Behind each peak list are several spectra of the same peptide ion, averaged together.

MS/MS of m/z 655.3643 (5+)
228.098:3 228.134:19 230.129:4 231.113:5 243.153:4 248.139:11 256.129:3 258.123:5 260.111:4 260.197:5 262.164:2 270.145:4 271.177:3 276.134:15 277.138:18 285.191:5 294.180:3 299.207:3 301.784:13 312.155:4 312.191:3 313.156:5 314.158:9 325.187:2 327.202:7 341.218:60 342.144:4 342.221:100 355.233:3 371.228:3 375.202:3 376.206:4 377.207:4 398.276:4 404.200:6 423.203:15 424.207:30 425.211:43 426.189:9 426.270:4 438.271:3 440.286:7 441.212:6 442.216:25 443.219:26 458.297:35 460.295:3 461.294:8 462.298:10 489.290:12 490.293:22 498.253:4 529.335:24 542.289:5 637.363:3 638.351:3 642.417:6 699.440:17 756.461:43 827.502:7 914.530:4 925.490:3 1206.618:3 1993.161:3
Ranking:
* VAAALGATLLLEHC[Carbamidomethyl]KPDVIIN[Deamidated]TGSAGGLAPTLK | 90%
PTMs: carbamidomethylation on C14 and deamidation on N21; Molecular formula: C145H246N38O45S; Theoretical neutral mass: 3271.7850 Da; Explained intensity: 36%; Backbone bonds with an ion: 9 of 32; Protein's organism: Escherichia coli; Order taken from the database: V1-L5, G6-G23, P30-T31, L32-K33
Fragment matches:
* 341.218 = y7-H2O++
* 756.461 = y8
* 458.297 = y4
* 529.335 = y5
* 228.134 = GGL internal
* 699.440 = y7
* 426.189 = HC[Carbamidomethyl]K internal
* 327.202 = AAAL internal
* 827.502 = y9
* 440.286 = y4-H2O
* 642.417 = y6
* 260.197 = y2
* 312.155 = PDV internal
* 914.530 = y10
* 426.270 = b5
* 270.145 = APT internal
* 398.276 = a5
* 294.180 = PTL-H2O internal
* 637.363 = b8-H2O
* 312.191 = PTL internal

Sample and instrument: The sample was taken from Escherichia coli. Fragmented by HCD.